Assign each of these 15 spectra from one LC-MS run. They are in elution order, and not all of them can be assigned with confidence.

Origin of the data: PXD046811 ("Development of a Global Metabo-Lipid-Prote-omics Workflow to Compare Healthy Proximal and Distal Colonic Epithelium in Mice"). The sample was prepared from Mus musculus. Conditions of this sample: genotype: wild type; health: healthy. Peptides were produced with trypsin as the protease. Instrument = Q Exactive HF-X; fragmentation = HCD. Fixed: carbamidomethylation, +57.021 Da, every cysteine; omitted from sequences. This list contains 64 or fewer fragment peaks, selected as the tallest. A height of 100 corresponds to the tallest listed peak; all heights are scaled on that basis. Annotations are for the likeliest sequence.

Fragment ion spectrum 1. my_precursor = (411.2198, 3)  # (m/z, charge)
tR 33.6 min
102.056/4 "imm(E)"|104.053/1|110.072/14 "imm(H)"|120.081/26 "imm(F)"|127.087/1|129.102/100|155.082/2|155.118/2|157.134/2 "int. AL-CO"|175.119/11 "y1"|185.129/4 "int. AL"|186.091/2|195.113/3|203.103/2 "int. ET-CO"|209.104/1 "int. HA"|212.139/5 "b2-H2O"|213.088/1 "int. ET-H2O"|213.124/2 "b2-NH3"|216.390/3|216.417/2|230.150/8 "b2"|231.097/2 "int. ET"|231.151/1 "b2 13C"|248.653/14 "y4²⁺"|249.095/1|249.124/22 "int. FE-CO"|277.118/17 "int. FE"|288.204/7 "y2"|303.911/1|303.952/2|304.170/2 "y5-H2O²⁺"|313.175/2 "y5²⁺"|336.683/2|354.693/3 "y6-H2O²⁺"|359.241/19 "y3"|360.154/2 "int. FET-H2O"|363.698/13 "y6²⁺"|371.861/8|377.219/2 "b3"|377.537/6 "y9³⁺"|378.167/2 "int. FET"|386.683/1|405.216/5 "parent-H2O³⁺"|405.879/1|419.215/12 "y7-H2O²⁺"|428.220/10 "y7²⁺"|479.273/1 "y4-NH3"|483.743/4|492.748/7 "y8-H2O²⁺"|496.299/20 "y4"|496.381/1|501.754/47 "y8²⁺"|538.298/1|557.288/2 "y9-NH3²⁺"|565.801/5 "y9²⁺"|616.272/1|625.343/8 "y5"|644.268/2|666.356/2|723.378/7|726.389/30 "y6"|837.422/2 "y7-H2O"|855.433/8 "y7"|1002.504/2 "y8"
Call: TKFETEHALR, 99%

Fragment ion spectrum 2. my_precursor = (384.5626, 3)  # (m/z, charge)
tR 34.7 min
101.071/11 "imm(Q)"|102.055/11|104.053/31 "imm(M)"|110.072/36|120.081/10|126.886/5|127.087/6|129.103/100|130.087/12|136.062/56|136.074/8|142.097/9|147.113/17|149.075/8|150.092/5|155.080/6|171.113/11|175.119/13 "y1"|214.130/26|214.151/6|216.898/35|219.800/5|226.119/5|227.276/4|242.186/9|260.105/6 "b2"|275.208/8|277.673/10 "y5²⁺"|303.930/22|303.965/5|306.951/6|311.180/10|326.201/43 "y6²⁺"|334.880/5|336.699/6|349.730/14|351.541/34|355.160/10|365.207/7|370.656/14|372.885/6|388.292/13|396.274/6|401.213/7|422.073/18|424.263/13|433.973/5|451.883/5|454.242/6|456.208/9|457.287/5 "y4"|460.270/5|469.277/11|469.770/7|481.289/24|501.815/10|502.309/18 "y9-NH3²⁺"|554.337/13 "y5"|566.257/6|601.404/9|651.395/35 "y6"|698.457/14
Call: MQIKPPGKPR, 98%
Probably mixed in: TPQEPGGVLKK (3+, m/z 385.22): 147.113 = y1 | 275.208 = y2 | 388.292 = y3 | 456.208 = b4 | 601.404 = y6 | 698.457 = y7

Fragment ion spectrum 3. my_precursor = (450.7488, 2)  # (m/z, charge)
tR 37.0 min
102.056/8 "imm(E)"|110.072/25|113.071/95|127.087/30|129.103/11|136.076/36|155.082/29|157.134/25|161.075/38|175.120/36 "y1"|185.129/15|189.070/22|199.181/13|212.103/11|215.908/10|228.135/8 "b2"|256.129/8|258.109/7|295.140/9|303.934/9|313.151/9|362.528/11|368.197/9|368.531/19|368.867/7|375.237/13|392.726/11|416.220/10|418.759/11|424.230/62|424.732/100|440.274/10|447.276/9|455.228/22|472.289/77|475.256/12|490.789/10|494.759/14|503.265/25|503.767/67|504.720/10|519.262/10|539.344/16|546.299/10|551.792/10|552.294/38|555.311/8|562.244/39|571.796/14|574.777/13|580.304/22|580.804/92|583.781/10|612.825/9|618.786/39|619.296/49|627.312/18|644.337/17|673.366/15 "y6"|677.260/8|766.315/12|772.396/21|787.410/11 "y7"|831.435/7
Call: LNENAIAR, 50% / LNQELQR, 10%

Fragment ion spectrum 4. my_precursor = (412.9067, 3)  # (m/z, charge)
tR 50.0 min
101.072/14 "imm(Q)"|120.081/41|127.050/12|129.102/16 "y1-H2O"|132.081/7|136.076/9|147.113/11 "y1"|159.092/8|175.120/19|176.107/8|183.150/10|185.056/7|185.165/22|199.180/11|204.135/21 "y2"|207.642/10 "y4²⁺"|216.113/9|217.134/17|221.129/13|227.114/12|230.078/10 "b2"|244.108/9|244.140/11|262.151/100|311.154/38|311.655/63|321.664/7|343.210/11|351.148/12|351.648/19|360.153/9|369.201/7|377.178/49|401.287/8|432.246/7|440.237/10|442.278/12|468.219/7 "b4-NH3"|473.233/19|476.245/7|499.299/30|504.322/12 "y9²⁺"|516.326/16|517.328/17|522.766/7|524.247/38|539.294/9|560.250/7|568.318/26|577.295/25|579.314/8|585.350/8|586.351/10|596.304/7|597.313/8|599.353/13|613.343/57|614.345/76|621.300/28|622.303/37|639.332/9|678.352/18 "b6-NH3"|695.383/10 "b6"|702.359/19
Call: DNVRPLQPLGK, 90%
Probably mixed in: SRVVGNPFDSR (3+, m/z 411.88): 175.120 = y1 | 244.140 = b2 | 262.151 = y2 | 343.210 = b3 | 377.178 = y3 | 442.278 = b4 | 499.299 = b5 | 524.247 = y4 | 613.343 = b6 | 621.300 = y5

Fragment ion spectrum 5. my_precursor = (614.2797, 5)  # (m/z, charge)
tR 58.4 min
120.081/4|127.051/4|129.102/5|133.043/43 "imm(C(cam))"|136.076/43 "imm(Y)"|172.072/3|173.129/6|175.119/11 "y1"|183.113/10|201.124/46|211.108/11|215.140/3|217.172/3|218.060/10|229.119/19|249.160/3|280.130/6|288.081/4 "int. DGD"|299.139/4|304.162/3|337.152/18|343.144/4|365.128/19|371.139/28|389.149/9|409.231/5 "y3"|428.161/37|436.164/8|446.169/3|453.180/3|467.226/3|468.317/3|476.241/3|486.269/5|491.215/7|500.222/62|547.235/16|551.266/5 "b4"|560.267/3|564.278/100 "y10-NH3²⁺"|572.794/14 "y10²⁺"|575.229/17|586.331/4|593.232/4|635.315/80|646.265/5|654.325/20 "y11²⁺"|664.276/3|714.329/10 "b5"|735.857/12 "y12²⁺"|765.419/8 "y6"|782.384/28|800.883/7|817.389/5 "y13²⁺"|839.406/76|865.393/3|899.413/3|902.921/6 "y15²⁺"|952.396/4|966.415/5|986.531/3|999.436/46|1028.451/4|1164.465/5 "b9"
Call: KVCYYYDGDVGNYYYGQGHPMKPHR, 90%
Probably mixed in: EVCGFAPYER (2+, m/z 614.28): 229.119 = b2 | 304.162 = y2 | 389.149 = b3 | 446.169 = b4 | 467.226 = y3 | 635.315 = y5 | 664.276 = b6 | 782.384 = y6 | 839.406 = y7 | 999.436 = y8

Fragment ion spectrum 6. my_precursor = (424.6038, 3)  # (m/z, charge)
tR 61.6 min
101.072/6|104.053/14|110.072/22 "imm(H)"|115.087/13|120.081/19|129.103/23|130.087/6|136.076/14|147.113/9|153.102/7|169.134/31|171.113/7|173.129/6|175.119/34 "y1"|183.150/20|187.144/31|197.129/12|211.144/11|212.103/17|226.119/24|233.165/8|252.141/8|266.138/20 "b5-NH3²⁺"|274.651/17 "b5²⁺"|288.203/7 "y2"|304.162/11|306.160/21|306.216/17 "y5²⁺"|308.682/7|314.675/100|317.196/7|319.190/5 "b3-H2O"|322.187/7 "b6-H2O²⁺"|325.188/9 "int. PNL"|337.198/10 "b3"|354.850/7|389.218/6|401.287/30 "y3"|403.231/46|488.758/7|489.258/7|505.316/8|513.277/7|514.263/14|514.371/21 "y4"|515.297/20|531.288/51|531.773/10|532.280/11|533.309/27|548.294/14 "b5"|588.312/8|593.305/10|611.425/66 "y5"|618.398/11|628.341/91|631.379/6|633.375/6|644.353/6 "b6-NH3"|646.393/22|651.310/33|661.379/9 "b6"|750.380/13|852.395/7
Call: KAHPNLPILIR, 99%
Probably mixed in: KVFASLPQVER (3+, m/z 425.25): 304.162 = y2 | 403.231 = y3 | 531.288 = y4 | 533.309 = b5 | 628.341 = y5 | 646.393 = b6

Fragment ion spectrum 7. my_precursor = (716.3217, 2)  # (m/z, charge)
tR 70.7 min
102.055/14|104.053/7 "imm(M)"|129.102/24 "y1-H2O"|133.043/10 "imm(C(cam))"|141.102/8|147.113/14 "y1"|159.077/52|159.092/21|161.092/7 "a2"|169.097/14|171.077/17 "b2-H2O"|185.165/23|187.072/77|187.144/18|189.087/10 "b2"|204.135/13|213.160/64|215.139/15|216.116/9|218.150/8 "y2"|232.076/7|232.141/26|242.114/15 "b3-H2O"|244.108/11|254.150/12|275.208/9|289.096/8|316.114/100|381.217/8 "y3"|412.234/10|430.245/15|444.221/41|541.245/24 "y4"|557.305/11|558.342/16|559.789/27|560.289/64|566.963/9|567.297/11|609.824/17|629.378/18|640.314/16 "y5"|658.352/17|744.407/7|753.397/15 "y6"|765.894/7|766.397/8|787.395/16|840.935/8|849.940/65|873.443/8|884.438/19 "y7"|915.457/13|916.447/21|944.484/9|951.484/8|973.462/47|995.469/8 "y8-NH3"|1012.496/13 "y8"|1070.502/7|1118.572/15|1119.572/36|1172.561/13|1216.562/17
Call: STACQMLVCYAK, 90%
Probably mixed in: DAEMPATEKDLAEDAPWKK (3+, m/z 715.68): 187.072 = b2 | 275.208 = y2 | 316.114 = b3 | 558.342 = y4 | 629.378 = y5 | 744.407 = y6 | 873.443 = y7 | 944.484 = y8

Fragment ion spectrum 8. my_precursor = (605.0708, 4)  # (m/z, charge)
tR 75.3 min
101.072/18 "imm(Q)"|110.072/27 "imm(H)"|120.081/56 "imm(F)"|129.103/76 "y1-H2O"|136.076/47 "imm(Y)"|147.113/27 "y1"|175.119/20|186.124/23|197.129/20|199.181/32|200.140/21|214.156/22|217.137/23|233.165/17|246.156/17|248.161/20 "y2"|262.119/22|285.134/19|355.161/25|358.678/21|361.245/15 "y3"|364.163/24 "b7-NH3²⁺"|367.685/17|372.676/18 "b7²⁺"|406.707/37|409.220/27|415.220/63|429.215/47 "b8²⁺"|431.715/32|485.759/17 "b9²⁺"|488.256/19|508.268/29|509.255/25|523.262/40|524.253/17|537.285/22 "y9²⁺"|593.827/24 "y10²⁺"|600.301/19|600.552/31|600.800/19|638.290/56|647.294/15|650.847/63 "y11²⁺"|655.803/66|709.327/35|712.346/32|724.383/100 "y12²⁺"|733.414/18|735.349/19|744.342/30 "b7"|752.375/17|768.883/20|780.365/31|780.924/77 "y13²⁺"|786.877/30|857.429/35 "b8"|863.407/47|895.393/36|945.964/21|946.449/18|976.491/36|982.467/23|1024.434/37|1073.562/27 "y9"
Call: SKHGGNYLLFNLSEQRPDITK, 90%

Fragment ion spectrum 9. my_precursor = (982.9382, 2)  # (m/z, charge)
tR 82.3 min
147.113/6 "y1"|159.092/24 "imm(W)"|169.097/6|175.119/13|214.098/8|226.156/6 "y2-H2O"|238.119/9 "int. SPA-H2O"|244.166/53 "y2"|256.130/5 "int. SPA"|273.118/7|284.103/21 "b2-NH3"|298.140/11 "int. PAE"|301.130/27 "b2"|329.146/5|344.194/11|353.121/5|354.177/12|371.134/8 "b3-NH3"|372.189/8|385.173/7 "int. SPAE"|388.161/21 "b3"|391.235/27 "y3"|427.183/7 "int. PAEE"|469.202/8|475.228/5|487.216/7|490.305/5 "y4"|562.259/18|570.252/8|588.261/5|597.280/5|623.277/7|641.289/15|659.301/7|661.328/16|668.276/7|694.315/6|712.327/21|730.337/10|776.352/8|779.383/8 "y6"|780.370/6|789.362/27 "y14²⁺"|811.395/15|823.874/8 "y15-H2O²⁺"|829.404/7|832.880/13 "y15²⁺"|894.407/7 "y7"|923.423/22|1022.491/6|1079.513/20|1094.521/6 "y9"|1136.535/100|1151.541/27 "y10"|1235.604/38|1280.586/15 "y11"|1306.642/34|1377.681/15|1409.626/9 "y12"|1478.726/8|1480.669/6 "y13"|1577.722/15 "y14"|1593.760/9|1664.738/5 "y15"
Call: WNSPAEEGLSDCEVFPK, 99%
Probably mixed in: GTGGVDTAAVGGVFDVSNADR (2+, m/z 982.97): 175.119 = y1 | 273.118 = b4 | 372.189 = b5 | 475.228 = y4 | 487.216 = b6 | 562.259 = y5 | 588.261 = b7 | 659.301 = b8 | 661.328 = y6 | 730.337 = b9 | 776.352 = y7 | 829.404 = b10 | 923.423 = y8 | 1022.491 = y9 | 1079.513 = y10 | 1136.535 = y11 | 1235.604 = y12 | 1306.642 = y13 | 1377.681 = y14 | 1478.726 = y15 | 1593.760 = y16

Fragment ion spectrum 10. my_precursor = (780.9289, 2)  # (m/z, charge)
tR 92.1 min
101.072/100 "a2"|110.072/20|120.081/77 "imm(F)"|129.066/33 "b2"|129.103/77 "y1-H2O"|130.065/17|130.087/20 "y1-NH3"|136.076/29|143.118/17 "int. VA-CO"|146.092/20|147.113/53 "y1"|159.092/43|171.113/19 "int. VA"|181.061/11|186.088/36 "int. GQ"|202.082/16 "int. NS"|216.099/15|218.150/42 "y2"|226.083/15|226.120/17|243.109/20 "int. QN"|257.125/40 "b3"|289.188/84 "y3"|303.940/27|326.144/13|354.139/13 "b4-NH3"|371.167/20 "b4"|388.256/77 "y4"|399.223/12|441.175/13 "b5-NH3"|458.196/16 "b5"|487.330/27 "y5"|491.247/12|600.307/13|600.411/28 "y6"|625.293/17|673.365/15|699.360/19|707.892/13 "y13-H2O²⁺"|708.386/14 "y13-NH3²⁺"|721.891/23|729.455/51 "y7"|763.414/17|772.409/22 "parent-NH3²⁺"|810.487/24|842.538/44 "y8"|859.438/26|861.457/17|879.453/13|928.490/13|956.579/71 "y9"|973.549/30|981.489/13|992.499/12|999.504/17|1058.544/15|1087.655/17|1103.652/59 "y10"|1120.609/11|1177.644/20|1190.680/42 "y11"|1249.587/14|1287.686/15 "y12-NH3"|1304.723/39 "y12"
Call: AGQNSFNLELVVAAK, 90%

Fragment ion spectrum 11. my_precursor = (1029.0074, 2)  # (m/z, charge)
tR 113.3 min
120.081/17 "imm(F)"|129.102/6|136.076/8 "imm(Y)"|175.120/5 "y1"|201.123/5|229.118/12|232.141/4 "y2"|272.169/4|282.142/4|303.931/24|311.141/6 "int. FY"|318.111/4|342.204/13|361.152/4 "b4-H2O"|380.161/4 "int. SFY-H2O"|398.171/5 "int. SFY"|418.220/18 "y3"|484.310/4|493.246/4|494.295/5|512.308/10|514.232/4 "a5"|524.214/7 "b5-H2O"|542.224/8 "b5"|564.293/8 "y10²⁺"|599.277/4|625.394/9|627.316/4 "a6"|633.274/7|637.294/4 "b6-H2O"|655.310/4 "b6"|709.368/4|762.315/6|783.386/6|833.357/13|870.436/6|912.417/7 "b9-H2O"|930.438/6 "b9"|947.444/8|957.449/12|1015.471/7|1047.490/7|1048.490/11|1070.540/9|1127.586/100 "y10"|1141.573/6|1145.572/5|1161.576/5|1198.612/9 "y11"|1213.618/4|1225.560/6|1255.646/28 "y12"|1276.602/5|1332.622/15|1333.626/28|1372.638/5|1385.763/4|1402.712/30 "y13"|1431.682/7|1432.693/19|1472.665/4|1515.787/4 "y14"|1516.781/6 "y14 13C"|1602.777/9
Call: GSSFYIFGAPPVSTLDWGR, 90%
Probably mixed in: EVLLGIVGDLTIAESNCPR (2+, m/z 1028.55): 229.118 = b2 | 342.204 = b3 | 512.308 = b5 | 625.394 = b6 | 633.274 = y5 | 762.315 = y6 | 833.357 = y7 | 1047.490 = y9 | 1332.622 = y12 | 1431.682 = y13

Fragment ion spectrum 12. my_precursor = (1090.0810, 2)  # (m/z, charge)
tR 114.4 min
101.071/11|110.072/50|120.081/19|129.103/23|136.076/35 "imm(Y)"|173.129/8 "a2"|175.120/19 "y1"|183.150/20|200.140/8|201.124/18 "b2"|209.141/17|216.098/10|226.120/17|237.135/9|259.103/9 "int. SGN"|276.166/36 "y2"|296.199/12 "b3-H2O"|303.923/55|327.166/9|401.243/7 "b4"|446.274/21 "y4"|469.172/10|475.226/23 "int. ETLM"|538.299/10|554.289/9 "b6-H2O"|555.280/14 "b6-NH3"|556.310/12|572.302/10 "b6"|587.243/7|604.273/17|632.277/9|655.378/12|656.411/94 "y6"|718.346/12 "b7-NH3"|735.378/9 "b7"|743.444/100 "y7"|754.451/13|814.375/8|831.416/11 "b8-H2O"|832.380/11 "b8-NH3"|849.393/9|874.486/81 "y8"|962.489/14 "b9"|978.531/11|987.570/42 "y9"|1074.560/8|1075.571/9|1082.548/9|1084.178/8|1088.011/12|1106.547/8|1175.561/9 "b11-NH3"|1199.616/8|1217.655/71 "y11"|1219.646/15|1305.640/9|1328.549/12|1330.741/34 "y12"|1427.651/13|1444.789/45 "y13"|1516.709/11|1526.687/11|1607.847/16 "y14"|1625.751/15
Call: LSISGNYNLETLMSPLGITR, 99%

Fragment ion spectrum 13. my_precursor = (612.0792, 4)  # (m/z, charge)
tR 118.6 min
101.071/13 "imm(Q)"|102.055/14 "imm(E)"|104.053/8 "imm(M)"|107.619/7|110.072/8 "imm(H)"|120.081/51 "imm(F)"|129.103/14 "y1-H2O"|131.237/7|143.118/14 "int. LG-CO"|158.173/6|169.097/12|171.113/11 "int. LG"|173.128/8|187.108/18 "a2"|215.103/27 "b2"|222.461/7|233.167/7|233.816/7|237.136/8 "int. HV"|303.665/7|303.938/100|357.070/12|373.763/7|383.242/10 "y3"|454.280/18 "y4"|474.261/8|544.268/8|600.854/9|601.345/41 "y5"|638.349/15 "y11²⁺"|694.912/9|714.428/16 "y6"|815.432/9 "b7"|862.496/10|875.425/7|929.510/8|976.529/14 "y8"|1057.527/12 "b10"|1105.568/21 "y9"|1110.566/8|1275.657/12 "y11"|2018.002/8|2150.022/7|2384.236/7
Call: VDMDKLLGGQIGLEDFIFAHVK, 90%

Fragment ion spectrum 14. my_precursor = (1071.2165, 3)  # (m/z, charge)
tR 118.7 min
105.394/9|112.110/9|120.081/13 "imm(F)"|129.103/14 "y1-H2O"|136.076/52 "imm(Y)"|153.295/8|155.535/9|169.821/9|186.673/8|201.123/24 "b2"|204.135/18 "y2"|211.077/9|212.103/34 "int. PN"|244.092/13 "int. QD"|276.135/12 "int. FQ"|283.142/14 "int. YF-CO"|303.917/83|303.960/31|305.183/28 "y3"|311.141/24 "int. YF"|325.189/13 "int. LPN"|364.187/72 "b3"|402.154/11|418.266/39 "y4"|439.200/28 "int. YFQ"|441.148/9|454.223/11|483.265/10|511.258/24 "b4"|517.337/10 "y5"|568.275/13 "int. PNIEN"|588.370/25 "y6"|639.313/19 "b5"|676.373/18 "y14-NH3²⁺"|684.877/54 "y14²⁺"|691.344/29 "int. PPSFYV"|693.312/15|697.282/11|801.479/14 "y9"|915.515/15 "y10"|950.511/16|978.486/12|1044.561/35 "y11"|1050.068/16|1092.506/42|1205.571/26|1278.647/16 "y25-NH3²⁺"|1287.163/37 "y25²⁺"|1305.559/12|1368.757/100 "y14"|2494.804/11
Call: SIYFQPPSFYVSAQDLPNIENGGVAVLTGK, 90%

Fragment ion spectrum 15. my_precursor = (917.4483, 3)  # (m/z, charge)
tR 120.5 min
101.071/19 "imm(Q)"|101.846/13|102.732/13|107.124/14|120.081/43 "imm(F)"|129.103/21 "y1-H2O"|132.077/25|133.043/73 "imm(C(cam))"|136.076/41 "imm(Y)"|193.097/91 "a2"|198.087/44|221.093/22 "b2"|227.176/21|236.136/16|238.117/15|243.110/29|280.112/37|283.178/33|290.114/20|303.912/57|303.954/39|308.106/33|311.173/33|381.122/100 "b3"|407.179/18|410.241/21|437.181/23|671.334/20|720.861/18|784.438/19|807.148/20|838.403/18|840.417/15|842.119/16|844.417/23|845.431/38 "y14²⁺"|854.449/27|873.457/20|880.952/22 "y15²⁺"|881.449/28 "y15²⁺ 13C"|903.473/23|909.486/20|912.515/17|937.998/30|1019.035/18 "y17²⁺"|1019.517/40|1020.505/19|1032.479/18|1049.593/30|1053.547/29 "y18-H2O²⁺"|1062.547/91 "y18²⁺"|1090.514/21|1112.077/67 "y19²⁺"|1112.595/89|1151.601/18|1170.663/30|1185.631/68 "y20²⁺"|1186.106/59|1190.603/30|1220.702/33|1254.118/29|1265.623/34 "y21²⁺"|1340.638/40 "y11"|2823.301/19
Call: GYCFVSYLAHLVGDQDQFDKFLK, 90%